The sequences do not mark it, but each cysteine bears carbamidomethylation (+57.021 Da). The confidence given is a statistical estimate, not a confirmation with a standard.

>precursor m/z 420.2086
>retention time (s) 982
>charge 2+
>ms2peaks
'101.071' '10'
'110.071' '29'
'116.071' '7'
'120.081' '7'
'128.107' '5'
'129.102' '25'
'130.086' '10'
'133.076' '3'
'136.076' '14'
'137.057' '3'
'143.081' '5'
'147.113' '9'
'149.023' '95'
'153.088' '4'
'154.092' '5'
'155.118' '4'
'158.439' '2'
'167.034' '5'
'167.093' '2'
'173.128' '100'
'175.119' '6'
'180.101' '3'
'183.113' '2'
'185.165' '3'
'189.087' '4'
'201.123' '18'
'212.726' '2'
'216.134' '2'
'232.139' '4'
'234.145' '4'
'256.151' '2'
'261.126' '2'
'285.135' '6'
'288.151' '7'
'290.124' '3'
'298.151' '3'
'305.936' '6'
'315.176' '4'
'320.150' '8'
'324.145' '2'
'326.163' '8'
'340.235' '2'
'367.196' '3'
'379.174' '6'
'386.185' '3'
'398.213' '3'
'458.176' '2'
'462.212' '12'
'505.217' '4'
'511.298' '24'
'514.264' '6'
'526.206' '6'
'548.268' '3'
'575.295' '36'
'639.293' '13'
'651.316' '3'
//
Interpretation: TVLM[+15.9949]M[+15.9949]GR (99%)
Modified residues: oxidation on M4 and oxidation on M5
Calculated monoisotopic mass: 838.4041 Da
Precursor mass error: -1.7 ppm
Matched intensity: 39%
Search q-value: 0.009
Annotated peaks: 173.128 is a2; 175.119 is y1; 183.113 is b2-H2O; 201.123 is b2; 232.139 is y2; 288.151 is y5-CH4SO(2+); 315.176 is y3-CH4SO; 320.150 is y5(2+); 379.174 is y3; 462.212 is y4-CH4SO; 526.206 is y4; 575.295 is y5-CH4SO; 639.293 is y5

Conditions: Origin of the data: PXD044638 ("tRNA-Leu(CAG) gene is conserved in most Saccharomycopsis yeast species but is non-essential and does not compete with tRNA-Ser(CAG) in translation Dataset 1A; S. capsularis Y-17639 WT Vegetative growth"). Sample organism: Saccharomycopsis capsularis. Conditions of this sample: strain: NRRL Y-17639; genotype: wild type; material: cells; medium: YPD agar; time: vegetative growth, 3 days. The digest was prepared with trypsin. Fragment spectra were generated by HCD and measured on Q Exactive.